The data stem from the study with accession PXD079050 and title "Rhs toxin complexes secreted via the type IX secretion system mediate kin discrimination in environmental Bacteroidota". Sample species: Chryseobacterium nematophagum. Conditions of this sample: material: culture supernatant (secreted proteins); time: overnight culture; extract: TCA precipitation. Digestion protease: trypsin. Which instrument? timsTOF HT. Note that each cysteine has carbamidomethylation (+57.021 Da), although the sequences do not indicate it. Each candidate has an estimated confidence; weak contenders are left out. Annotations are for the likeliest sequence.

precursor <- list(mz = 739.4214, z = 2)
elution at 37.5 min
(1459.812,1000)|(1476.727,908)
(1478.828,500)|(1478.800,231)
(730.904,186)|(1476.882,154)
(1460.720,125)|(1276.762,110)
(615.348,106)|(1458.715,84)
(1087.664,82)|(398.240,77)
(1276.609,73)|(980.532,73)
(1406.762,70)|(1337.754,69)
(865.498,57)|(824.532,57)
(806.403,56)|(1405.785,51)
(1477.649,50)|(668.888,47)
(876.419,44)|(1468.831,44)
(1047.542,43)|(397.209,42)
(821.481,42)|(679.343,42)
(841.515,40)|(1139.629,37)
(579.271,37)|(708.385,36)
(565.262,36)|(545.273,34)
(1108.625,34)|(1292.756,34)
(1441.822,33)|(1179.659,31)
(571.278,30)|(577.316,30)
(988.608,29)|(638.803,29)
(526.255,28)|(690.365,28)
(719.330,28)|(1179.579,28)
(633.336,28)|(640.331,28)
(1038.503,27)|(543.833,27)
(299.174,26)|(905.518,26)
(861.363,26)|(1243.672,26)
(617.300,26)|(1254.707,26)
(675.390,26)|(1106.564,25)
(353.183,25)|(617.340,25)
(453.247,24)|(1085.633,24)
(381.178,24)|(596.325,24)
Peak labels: 397.209: y3 +YSK, 526.255: y4 +E, 865.498: y7 +IIL, 980.532: y8 +D, 1108.625: y9 +K, 1179.659: y10 +A, 1292.756: y11 +I, 675.390: y12++ +G, 299.174: b3 +QGI, 353.183: b4-NH3, 821.481: b8-H2O, 730.904: p-NH3++
Possible identities: {"QGIAKDIILEYSK": 0.90}
Modifications: none | Calculated mass: 1476.8188 Da | Residues the ladder does not order: Y11-K13